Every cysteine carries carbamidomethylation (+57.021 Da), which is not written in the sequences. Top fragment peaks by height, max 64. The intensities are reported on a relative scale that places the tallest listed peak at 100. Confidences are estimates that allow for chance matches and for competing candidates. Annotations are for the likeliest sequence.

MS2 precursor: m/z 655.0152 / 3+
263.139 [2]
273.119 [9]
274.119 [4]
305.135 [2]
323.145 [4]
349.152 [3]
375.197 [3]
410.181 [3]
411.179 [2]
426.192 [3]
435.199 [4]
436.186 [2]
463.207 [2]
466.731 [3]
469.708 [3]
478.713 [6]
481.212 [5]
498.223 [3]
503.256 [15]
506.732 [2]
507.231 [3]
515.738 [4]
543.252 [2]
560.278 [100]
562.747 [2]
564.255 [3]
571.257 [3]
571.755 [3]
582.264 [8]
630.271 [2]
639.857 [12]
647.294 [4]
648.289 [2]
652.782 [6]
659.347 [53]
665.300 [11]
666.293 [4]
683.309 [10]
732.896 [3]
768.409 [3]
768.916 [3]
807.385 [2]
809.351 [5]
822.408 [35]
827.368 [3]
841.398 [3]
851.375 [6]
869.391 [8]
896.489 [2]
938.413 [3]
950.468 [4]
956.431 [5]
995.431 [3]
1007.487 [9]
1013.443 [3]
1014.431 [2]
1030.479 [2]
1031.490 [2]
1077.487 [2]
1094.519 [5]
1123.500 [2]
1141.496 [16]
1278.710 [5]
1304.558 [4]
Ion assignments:
896.489: y8
1278.710: y12
639.857: y12(2+)
732.896: y13(2+)
768.409: y14(2+)
768.916: y14(2+) 13C
Likeliest peptide: GPSSVAWPATLHDAEALLK
Estimated probability: 0.60
Lower-ranked matches: none close
Neutral mass: 1962.024 Da
Probable second peptide in the scan: NAHSATTWSGQYVGGAEAR, charge 3, m/z 654.97; its peaks: b3 323.145, y3 375.197, b4 410.181, b5 481.212, y5 503.256, y6 560.278, b6 582.264, y7 659.347, b7 683.309, y8 822.408, b8 869.391, y9 950.468, y10 1007.487, b10 1013.443, y11 1094.519, b11 1141.496, b12 1304.558

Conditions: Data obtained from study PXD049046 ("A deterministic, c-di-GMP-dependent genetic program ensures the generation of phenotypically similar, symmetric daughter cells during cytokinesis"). The specimen is from Myxococcus xanthus. Cleavage enzyme: trypsin. Acquisition: HCD on Orbitrap Exploris 480.